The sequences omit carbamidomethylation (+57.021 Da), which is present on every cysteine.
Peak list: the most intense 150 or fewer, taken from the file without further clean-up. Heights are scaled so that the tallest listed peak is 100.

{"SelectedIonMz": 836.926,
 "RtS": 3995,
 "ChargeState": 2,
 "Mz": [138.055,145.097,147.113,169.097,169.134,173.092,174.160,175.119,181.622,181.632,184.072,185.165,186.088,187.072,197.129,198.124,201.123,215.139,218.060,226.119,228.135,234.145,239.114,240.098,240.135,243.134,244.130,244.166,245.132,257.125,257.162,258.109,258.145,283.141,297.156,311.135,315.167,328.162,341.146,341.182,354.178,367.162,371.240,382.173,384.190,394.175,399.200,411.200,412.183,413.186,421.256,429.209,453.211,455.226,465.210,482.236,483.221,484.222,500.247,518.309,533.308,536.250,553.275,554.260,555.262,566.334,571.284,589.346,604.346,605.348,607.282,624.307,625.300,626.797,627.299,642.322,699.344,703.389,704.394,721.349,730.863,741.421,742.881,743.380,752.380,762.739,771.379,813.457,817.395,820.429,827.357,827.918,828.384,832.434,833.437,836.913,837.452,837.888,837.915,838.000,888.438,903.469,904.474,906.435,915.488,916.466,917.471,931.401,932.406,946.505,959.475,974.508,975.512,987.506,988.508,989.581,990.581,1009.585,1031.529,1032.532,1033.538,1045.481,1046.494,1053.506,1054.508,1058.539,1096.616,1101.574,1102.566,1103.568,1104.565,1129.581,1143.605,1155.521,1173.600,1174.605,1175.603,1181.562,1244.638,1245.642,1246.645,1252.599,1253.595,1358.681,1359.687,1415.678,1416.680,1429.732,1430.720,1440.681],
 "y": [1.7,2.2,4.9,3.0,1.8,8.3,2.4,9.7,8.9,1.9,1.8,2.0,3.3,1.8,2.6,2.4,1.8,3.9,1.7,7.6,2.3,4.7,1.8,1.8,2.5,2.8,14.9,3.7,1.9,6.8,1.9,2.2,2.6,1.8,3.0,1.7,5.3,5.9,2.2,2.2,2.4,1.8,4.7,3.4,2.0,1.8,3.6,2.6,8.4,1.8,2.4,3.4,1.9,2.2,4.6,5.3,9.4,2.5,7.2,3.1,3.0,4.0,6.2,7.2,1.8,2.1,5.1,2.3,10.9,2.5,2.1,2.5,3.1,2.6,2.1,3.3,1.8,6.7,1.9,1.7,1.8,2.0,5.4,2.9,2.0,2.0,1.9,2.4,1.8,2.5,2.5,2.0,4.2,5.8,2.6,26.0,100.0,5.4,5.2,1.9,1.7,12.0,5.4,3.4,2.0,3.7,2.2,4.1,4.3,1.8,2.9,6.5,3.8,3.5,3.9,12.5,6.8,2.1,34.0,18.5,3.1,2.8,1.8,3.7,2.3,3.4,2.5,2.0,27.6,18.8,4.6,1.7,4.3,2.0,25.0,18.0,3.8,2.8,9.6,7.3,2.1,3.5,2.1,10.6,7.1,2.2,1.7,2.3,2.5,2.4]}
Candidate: TAAANAAAGAAENAFRVP (secure)
Modified residues: none
Formula: C71H113N23O24
Calculated mass: 1671.8329 Da
Explained intensity: 49%
Precursor neutral mass: 1671.837 Da
Labelled peaks:
145.097	a2
173.092	b2
186.088	internal AN
197.129	y2-H2O
215.139	y2
226.119	b3-H2O
244.130	b3
245.132	b3 isotope
257.125	internal AAN
297.156	b4-H2O
315.167	b4
328.162	internal AAAN
371.240	y3
411.200	b5-H2O
412.183	b5-NH3
413.186	b5-NH3 isotope
429.209	b5
482.236	b6-H2O
483.221	b6-NH3
484.222	b6-NH3 isotope
500.247	b6
518.309	y4
553.275	b7-H2O
554.260	b7-NH3
555.262	b7-NH3 isotope
571.284	b7
589.346	y5
624.307	b8-H2O
625.300	b8-NH3
642.322	b8
699.344	b9
703.389	y6
704.394	y6 isotope
721.349	b16-NH3++
827.918	prec-H2O++
832.434	y7
833.437	y7 isotope
903.469	y8
904.474	y8 isotope
974.508	y9
975.512	y9 isotope
1031.529	y10
1032.532	y10 isotope
1033.538	y10 2nd isotope
1102.566	y11
1103.568	y11 isotope
1104.565	y11 2nd isotope
1173.600	y12
1174.605	y12 isotope
1175.603	y12 2nd isotope
1244.638	y13
1245.642	y13 isotope
1246.645	y13 2nd isotope
1358.681	y14
1359.687	y14 isotope
1429.732	y15
Further peaks fit a co-eluting peptide: GCGFAQFMTQEAAQK, charge 2, m/z 837.38; its peaks: y1 147.113, b2 218.060, y8 906.435, y9 1053.506, y10 1181.562, y11 1252.599

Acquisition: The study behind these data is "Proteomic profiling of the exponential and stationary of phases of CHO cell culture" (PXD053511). Organism of origin: Cricetulus griseus. Conditions of this sample: strain: CHO-K1GS (non-antibody producing); material: cell pellet; medium: CD FortiCHO with 4 mM L-glutamine; treatment: cycloheximide before harvest; dose: 100 µg/ml for 5 min; time: 96 h (exponential phase). Protein digestion was performed with trypsin. Mass spectrometer Orbitrap Eclipse, fragmentation HCD.